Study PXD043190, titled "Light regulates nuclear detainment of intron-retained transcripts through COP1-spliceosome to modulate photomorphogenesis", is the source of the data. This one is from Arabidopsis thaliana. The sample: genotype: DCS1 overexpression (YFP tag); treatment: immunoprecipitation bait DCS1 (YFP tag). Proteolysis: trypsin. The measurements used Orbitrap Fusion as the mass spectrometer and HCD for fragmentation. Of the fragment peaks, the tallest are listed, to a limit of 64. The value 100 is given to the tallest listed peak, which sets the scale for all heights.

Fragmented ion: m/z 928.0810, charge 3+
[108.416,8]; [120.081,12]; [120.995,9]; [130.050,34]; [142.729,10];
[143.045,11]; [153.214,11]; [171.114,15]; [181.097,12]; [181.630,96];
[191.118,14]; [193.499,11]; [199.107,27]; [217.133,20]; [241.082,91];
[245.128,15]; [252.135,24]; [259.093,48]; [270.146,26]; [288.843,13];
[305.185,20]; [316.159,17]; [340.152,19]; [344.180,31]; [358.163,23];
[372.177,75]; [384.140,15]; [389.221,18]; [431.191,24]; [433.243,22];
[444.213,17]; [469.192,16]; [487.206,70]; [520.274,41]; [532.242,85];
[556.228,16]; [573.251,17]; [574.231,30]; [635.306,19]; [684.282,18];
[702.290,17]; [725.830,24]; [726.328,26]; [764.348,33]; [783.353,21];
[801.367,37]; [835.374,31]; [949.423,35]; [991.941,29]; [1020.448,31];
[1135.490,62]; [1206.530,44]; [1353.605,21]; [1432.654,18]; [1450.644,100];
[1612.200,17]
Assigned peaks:
305.19,y3+
433.24,y5+
520.27,y6+
635.31,y7+
764.35,y8+
835.37,y9+
949.42,y10+
1020.45,y11+
1135.49,y12+
1206.53,y13+
1353.61,y14+
1450.64,y15+
725.83,y15++
783.35,y16++
130.05,b1+
259.09,b2+
372.18,b3+
487.21,b4+
574.23,b5+
702.29,b6+
801.37,b7+
1432.65,y15-H2O+
241.08,b2-H2O+
469.19,b4-H2O+
556.23,b5-H2O+
684.28,b6-H2O+
344.18,a3+
171.11,internal PT-CO
181.10,internal PT-H2O
199.11,internal PT
217.13,internal PF-CO
245.13,internal PF
252.14,internal PTA-H2O
270.15,internal PTA
340.15,internal ELD-H2O
358.16,internal ELD
431.19,internal AFDP
444.21,internal LDSQ
532.24,internal PTAFD
120.08,imm(F)
726.33,y15++ isotope
Assignment: [Acetyl]-SELDSQVPTAFDPFADANAEDSGAGTK
Chance of being right: 0.99
Mods: acetylation on the N-terminus
Calculated monoisotopic mass: 2781.2253 Da
Mass error: -1.5 ppm
Bond coverage: 20 of 26
Protein: Protein translation factor SUI1 homolog 1 (At4g27130, P41568)
Protein positions: 2-28
Species: Arabidopsis thaliana
Observed mass: 2781.221 Da
Stretches of unproven order: P8-F11, G23-A24, G25-K27